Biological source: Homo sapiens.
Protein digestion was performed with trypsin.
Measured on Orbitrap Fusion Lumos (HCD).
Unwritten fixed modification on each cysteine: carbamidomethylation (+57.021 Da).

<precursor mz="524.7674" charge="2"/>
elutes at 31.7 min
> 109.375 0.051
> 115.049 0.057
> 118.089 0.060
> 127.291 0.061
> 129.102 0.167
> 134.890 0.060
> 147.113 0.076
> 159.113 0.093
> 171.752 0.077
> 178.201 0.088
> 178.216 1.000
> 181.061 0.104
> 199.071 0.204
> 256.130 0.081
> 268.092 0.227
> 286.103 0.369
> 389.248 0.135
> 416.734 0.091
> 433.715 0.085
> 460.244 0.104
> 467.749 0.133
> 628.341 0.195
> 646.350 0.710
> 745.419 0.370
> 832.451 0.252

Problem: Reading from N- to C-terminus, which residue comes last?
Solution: Lysine (K)

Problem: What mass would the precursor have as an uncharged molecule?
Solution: Subtract 1.00728 from the m/z and multiply the result by 2: 1047.520 Da.

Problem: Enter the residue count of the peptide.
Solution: Its length is 8 residues.

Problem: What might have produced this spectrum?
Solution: [Acetyl]-SSSVEQK[GG]K 98%

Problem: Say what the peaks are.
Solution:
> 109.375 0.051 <unassigned>
> 115.049 0.057 <unassigned>
> 118.089 0.060 <unassigned>
> 127.291 0.061 <unassigned>
> 129.102 0.167 <y_1-H2O>
> 134.890 0.060 <unassigned>
> 147.113 0.076 <y_1>
> 159.113 0.093 <unassigned>
> 171.752 0.077 <unassigned>
> 178.201 0.088 <unassigned>
> 178.216 1.000 <unassigned>
> 181.061 0.104 <unassigned>
> 199.071 0.204 <b_2-H2O>
> 256.130 0.081 <unassigned>
> 268.092 0.227 <unassigned>
> 286.103 0.369 <b_3-H2O>
> 389.248 0.135 <y_2>
> 416.734 0.091 <y_6(2+)>
> 433.715 0.085 <unassigned>
> 460.244 0.104 <y_7(2+)>
> 467.749 0.133 <unassigned>
> 628.341 0.195 <y_4-H2O>
> 646.350 0.710 <y_4>
> 745.419 0.370 <y_5>
> 832.451 0.252 <y_6>

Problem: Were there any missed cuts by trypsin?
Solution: Count: 0.